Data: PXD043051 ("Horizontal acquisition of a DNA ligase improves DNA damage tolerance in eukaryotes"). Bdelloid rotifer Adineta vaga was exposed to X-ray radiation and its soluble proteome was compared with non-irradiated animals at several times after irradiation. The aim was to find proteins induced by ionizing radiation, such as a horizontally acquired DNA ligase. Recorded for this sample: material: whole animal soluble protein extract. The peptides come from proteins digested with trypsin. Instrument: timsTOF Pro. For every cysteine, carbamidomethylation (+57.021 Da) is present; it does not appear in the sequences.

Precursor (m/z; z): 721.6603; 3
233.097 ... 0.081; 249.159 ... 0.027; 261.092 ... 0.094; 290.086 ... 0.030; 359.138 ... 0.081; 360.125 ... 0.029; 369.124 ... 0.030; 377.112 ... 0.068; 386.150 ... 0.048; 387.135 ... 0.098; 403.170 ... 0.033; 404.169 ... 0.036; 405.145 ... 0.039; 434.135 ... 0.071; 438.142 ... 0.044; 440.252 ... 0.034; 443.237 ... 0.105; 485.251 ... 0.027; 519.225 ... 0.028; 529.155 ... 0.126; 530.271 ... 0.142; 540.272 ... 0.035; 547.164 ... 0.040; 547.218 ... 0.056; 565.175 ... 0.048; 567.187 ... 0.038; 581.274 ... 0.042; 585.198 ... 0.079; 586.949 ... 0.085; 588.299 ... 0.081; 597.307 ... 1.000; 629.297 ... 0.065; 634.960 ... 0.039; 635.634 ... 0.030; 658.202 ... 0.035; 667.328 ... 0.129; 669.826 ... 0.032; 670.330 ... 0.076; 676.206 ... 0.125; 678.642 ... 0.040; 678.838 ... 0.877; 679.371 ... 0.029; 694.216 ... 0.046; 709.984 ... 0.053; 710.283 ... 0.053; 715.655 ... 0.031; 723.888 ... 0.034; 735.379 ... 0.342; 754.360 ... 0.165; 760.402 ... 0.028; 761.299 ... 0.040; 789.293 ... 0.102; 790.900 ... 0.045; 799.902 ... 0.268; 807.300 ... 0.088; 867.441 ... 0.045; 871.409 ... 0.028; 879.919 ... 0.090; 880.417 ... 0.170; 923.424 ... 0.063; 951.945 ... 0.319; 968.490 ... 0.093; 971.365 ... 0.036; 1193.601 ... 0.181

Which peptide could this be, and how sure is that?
{"EMGSCEIYPQTLSHSPNGR": "99%"}

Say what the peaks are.
597.307 y11++
678.838 y12++
735.379 y13++
951.945 y17++
799.902 y14++
1193.601 y11+
880.417 y15++ 13C
754.360 y7+
530.271 y5+
667.328 y6+
676.206 b6-H2O+
443.237 y4+
789.293 b7-H2O+
387.135 b4-H2O+
261.092 b2+
968.490 y9+
879.919 y15++
807.300 b7+
233.097 a2+
588.299 y11-H2O++
670.330 y12-NH3++
434.135 internal GSCE
377.112 internal SCE
923.424 y16++
565.175 b5+
694.216 b6+
867.441 y8+
790.900 y14-H2O++
547.164 b5-H2O+
678.642 y18+++
634.960 y17+++
405.145 b4+
540.272 y10-NH3++
440.252 internal PQTL
669.826 y12-H2O++
715.655 parent-H2O+++
871.409 y15-NH3++